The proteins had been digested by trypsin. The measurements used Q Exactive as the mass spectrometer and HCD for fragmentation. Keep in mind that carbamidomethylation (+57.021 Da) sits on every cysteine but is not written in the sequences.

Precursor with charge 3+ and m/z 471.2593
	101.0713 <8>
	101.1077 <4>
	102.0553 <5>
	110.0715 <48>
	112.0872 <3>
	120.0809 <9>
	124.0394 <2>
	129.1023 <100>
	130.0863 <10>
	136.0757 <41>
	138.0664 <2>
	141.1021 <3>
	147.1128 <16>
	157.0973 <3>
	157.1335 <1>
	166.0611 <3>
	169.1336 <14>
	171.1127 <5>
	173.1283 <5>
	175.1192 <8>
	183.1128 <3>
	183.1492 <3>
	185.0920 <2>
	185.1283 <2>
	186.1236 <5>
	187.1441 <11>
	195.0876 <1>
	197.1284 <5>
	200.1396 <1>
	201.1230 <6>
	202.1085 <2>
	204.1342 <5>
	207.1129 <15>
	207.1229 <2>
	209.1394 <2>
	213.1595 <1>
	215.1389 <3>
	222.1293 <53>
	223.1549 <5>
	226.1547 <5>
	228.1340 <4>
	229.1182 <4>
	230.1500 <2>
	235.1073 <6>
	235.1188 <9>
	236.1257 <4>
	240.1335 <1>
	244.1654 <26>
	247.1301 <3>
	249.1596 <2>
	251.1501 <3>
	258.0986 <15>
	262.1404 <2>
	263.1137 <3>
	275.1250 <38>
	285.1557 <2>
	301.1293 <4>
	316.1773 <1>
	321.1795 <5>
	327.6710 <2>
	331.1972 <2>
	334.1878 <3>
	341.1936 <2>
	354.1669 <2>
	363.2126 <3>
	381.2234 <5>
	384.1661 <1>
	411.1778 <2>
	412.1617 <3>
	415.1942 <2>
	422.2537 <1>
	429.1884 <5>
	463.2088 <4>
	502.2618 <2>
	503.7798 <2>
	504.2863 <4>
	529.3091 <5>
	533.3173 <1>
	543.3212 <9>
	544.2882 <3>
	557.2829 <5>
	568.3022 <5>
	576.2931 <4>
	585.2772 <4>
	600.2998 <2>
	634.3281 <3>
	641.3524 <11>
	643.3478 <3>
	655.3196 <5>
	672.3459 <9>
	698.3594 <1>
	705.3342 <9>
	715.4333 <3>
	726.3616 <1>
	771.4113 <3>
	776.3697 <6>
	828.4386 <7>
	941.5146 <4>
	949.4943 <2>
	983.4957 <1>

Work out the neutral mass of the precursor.
1410.756 Da, from (m/z − 1.00728) × 3.

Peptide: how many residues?
Peptide length = 12 residues.

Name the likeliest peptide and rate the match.
HHPVLGVQYHPK
Assignment confidence: 0.99

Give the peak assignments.
101.0713 Q immonium, 101.1077 K immonium, 110.0715 H immonium, 129.1023 y1-H2O, 130.0863 y1-NH3, 136.0757 Y immonium, 138.0664 b2++, 147.1128 y1, 226.1547 y2-H2O, 236.1257 b4++, 244.1654 y2, 247.1301 a2, 275.1250 b2, 285.1557 GVQ internal, 321.1795 b6++, 334.1878 HPV internal, 354.1669 b3-H2O, 363.2126 y3-H2O, 381.2234 y3, 429.1884 QYH internal, 544.2882 y4, 576.2931 b10-NH3++, 641.3524 b6, 655.3196 y5-NH3, 672.3459 y5, 771.4113 y6, 828.4386 y7, 941.5146 y8

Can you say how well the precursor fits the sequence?
By calculation the m/z is 471.2580, which means an error of +2.8 ppm.

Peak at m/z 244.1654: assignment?
m/z 244.1654 is assigned as y2, that is, the last 2 residues (PK), charge 1+.

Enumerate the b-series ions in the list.
b2, b4 and b6.

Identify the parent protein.
Carbamoyl phosphate synthase small chain (carA, A3DGK9, Acetivibrio thermocellus), residues 321 to 332.